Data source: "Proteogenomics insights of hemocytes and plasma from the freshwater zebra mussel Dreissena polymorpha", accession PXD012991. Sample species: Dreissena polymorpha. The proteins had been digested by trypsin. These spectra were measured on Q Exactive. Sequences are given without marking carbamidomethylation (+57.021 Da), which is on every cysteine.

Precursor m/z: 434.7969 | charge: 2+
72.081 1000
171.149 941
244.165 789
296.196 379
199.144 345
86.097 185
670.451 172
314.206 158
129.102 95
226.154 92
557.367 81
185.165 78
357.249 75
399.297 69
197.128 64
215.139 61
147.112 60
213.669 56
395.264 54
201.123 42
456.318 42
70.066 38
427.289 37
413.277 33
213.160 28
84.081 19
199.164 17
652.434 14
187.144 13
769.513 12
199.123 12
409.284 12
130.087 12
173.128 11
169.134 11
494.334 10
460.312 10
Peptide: VVLTVIPK
Chance of being right: 99%
Bond coverage: 7 of 7; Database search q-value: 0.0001; Protein match: S-adenosylmethionine synthase (DPMN_024154, A0A9D4RC16); Residues: 246-253; Protein's organism: Dreissena polymorpha; Neutral mass: 867.579 Da; Order not fixed by the main ion series: none
Marked peaks: Imm-V at 72.081; a2 at 171.149; y2 at 244.165; int. VLT-H2O at 296.196; b2 at 199.144; Imm-L/I at 86.097; y6 at 670.451; int. VLT at 314.206; y1-H2O at 129.102; y2-H2O at 226.154; y5 at 557.367; int. VL-CO at 185.165; y3 at 357.249; int. LT-H2O at 197.128; int. LT at 215.139; y1 at 147.112; b4-H2O at 395.264; int. TV at 201.123; y4 at 456.318; Imm-P at 70.066; int. LTVI at 427.289; b4 at 413.277; int. VL at 213.160; Imm-K-NH3 at 84.081; y6-H2O at 652.434; int. LT-CO at 187.144; y7 at 769.513; y1-NH3 at 130.087; int. TV-CO at 173.128; b5-H2O at 494.334